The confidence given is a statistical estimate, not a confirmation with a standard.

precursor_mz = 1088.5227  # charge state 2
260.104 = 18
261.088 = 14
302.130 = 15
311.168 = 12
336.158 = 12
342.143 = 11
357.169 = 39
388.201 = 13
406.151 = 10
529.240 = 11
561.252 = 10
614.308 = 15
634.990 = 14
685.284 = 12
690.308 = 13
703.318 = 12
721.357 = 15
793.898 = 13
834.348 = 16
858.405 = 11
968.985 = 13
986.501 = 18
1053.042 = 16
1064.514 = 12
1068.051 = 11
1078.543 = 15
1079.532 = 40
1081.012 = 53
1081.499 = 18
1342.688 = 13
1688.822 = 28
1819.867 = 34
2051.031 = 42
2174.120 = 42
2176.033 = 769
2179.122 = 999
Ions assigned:
1342.688	y12
1688.822	y15
1819.867	y16
834.348	b7
2176.033	precursor
Suggested sequence: QDIMSQMDLQGASEKEPLR (prob. 60%)
Measured neutral mass: 2175.031 Da

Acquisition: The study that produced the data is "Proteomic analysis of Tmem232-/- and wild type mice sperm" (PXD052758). Species: Mus musculus. Protease used: trypsin. MS instrument: timsTOF Pro. Peaks come from MaxQuant's processed lists, in which most multiply charged fragments are given as 1+.